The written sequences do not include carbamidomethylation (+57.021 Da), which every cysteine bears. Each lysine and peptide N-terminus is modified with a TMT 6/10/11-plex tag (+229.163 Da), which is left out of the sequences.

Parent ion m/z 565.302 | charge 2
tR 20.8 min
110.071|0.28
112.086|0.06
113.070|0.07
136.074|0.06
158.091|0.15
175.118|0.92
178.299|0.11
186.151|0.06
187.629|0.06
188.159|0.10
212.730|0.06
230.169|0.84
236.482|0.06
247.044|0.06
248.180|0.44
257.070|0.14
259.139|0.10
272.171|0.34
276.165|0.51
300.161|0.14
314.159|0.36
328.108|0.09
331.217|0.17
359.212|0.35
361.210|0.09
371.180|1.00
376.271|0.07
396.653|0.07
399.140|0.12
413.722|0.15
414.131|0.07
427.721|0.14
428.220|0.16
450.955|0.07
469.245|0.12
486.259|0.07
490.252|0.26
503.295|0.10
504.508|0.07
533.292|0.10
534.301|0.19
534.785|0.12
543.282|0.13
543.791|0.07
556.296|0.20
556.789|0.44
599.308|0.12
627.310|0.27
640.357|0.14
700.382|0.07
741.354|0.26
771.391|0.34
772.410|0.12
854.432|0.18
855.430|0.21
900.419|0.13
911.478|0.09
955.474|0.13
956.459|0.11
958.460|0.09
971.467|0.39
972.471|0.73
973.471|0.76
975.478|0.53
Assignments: 371.180 -> b(4) 2+, 175.118 -> y(1), 230.169 -> tag ion, 276.165 -> y(2), 556.789 -> precursor-NH3 2+, 359.212 -> b(1), 771.391 -> y(6), 110.071 -> imm H, 627.310 -> b(3), 490.252 -> b(2), 741.354 -> b(4), 556.296 -> precursor-H2O 2+, 854.432 -> b(5), 331.217 -> a(1), 158.091 -> y(1)-NH3, 427.721 -> b(5) 2+, 640.357 -> y(5), 955.474 -> b(6), 469.245 -> b(6)-H2O 2+, 599.308 -> a(3), 503.295 -> y(4), 259.139 -> y(2)-NH3, 112.086 -> imm R-NH3
Match: EMHNLTR
Est. probability: 0.98
Calculated monoisotopic mass: 1128.5913 Da
Backbone bonds with an ion: 6 of 6
Source protein: Serine/threonine-protein kinase RIO3 (Riok3, Q9DBU3)
Position in protein: 332-338
Species: Mus musculus

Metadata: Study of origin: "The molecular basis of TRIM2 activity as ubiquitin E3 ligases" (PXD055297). Species listed for the study: Homo sapiens and Mus musculus. Experimental condition: method: TMT isobaric labelling, high pH reversed-phase fractionation, nanoLC-MS/MS DDA; fraction: fraction 7. The sample was digested using trypsin. The data were collected using HCD fragmentation.